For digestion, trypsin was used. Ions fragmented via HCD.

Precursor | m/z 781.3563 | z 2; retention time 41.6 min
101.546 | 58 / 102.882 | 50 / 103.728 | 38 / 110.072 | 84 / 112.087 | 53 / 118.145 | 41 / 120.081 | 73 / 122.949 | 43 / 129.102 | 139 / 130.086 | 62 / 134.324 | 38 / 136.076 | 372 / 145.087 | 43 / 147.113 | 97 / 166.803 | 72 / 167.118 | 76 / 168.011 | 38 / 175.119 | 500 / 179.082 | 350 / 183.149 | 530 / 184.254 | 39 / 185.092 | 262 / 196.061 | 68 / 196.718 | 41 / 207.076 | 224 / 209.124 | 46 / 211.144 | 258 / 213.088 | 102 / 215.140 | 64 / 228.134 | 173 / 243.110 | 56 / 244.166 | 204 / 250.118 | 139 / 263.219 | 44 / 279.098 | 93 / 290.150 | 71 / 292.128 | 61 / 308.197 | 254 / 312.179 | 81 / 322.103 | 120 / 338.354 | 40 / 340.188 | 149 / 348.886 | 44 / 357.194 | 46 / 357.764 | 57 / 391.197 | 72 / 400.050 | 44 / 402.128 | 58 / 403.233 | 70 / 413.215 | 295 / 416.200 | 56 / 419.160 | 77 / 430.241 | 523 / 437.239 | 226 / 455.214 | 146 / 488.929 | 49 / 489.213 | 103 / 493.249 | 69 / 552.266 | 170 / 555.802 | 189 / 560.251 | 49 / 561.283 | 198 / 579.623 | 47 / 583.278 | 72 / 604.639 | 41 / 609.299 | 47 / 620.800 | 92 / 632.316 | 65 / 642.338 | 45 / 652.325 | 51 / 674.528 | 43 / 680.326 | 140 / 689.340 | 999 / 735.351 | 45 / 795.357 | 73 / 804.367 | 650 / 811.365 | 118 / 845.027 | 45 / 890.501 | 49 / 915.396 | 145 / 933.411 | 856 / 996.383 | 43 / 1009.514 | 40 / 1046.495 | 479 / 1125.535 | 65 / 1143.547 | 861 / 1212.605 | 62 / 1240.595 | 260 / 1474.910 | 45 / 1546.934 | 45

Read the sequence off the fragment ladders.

Given a precursor m/z of 781.3563 and a charge of 2+, the neutral mass equals 1560.698 Da.

y-ion series, C-terminus onward, starting at 19.018 (water plus a proton):
y1 175.119: +156.101 = R
y 430.241: +255.122 = unidentified residues
y 561.283: +131.042 = M
y 632.316: +71.033 = A
y 689.340: +57.024 = G
y 804.367: +115.027 = D
y 933.411: +129.044 = E
y 1046.495: +113.084 = L/I
y 1143.547: +97.052 = P
y 1240.595: +97.048 = P
Step from the last y ion to MH+: 321.11 = unidentified residues

b ions in order from the N-terminus, measured from a proton (1.007):
b1 207.076: +206.069 = Y with the terminal +43.01
b2 322.103: +115.027 = D
b3 419.160: +97.057 = P

Partial sequence: [Carbamyl]-YDPPLEDGAM[255.122 Da]R. Read L as L or I.

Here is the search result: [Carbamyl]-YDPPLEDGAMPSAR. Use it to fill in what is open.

- PSA: calculated 255.122, observed 255.122
Its calculated mass is 1560.688 Da, and the precursor gives 1560.698.

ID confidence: 99%
Fragment annotation: 689.340 is y7 | 1143.547 is y11 | 933.411 is y9 | 804.367 is y8 | 183.149 is PL-CO internal | 430.241 is y4 | 175.119 is y1 | 1046.495 is y10 | 136.076 is immonium Y | 179.082 is a1 | 413.215 is y4-NH3 | 185.092 is PS internal | 1240.595 is y12 | 211.144 is PL internal | 308.197 is PPL internal | 437.239 is PPLE internal | 207.076 is b1 | 561.283 is y5 | 552.266 is PPLED internal | 340.188 is PLE internal | 455.214 is PLED internal | 915.396 is y9-H2O | 322.103 is b2 | 213.088 is DP internal | 620.800 is y12(2+) | 419.160 is b3 | 632.316 is y6 | 1125.535 is y11-H2O | 112.087 is immonium R-NH3